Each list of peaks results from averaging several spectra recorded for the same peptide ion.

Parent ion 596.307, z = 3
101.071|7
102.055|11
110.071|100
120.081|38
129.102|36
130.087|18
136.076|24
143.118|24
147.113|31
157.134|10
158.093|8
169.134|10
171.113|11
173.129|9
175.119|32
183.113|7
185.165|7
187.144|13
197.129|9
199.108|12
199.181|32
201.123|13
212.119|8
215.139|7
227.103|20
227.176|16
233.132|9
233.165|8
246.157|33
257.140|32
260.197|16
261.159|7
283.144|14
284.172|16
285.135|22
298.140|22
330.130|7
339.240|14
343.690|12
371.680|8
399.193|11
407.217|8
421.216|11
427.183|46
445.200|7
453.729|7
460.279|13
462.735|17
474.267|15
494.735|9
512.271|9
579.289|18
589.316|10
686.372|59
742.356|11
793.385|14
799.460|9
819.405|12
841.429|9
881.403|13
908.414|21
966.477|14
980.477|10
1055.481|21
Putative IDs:
* M[+15.9949]KHTVEVM[+15.9949]IPEAEIK	almost certain, 99%
Mods: oxidation on M1 and oxidation on M8; Bonds covered: 8 of 14; Organism: Escherichia coli; Order not shown by the fragments: M1-E6, A12-E13
Fragment annotation: H immonium = 110.071, y6 = 686.372, int. PEAE = 427.183, y1-H2O = 129.102, y1 = 147.113, int. PEA = 298.140, y1-NH3 = 130.087, y10-NH3(2+) = 579.289, y2 = 260.197, y4 = 460.279, y6(2+) = 343.690, b6 = 742.356, b7(2+) = 421.216, E immonium = 102.055, y5 = 589.316, b8(2+) = 494.735, y7 = 799.460, b7 = 841.429, b6(2+) = 371.680, int. EAE = 330.130

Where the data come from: Derived from Escherichia coli. Note that fragmentation was by HCD.